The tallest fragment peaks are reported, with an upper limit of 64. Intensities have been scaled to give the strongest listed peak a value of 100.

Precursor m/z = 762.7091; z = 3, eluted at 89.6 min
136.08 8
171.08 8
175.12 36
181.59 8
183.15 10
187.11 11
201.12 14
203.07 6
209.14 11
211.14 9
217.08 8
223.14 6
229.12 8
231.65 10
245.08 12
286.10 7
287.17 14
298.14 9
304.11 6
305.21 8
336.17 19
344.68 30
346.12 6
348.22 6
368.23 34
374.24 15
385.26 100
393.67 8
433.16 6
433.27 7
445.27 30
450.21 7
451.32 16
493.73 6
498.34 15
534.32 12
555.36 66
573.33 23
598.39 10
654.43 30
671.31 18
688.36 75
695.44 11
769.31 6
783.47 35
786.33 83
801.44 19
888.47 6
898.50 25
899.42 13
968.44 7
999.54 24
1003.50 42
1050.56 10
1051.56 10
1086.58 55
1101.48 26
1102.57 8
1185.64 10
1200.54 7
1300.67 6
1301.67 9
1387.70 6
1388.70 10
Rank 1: [TMTpro]-S[Phospho]AQDLSDVSTDEVGIPLR [firm]
Chemical formula: C87[13C]7H158N23[15N]2O38P | Theoretical neutral mass: 2285.1113 Da | Intensity explained: 79% | Cleavages seen: 14 of 17 | Taxon: Mus musculus | Neutral mass: 2285.105 Da | Residues the ladder does not order: S1-Q3, P16-L17
Labelled peaks: 175.12 = y1, 385.26 = y3, 498.34 = y4, 555.36 = y5, 654.43 = y6, 783.47 = y7, 898.50 = y8, 999.54 = y9, 1086.58 = y10, 1185.64 = y11, 1300.67 = y12, 1387.70 = y13, 671.31 = b3, 786.33 = b4, 899.42 = b5, 1101.48 = b7, 1200.54 = b8, 368.23 = y3-17, 445.27 = b2-98, 573.33 = b3-98, 688.36 = b4-98, 769.31 = b4-17, 801.44 = b5-98, 888.47 = b6-98, 968.44 = b6-18, 1003.50 = b7-98, 1102.57 = b8-98, 183.15 = int(IP-28), 187.11 = int(VS), 201.12 = int(LS), 203.07 = int(SD), 211.14 = int(IP), 217.08 = int(TD), 229.12 = int(DL), 245.08 = int(DE), 286.10 = int(STD-18), 304.11 = int(STD), 346.12 = int(TDE), 433.16 = int(STDE), 305.21 = cleaved tag, 1301.67 = y12 iso1

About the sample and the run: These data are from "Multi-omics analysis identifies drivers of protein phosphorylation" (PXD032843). Origin (species): Mus musculus. Recorded for this sample: strain: Collaborative Cross strains (mixed in multiplex); material: heart; treatment: fasted 6 hours; extract: Fe-NTA phosphopeptide enrichment; multiplexed samples: male and female mice of 58 Collaborative Cross strains plus pooled reference. The digest was prepared with trypsin. The fragments were produced by HCD.